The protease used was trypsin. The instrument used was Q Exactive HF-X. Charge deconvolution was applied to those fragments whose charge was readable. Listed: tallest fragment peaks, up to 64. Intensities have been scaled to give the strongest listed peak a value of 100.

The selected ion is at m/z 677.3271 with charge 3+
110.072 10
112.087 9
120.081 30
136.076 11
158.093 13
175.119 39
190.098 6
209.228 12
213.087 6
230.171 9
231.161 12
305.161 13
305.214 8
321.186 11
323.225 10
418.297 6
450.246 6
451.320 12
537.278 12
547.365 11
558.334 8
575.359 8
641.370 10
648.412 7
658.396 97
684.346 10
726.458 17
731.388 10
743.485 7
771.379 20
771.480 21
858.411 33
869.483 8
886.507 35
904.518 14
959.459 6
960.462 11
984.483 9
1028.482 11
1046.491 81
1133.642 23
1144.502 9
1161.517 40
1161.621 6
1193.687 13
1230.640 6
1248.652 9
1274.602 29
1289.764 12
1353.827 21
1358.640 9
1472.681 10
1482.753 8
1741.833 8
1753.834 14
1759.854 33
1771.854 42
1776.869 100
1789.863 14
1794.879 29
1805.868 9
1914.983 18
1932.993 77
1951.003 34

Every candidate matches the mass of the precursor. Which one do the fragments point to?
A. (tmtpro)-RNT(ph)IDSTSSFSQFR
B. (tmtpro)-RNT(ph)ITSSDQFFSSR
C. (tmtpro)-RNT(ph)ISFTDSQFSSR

Final answer: A, (tmtpro)-RNT(ph)IDSTSSFSQFR. In terms of matched b and y ions, the counts are 13 for A, 6 for B and 5 for C.

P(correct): 0.99
Labelled peaks: b3-H3PO4 = 658.40, y9 = 1046.49, y10 = 1161.52, y1 = 175.12, b5-H3PO4 = 886.51, y7 = 858.41, immonium F = 120.08, y11 = 1274.60, b4-H3PO4 = 771.48, y6 = 771.38, y2-NH3 = 305.16, y1-NH3 = 158.09, b1 2+ = 231.16, y4 = 537.28, y9-H2O = 1028.48, a2 = 547.37, y5 = 684.35, b9-H3PO4 = 1248.65, b5 = 984.48, immonium R-NH3 = 112.09, b2-NH3 = 558.33, b2 = 575.36, b11-H3PO4 = 1482.75, whole tag = 305.21, y3 = 450.25, y8 = 959.46, b8-H3PO4 = 1161.62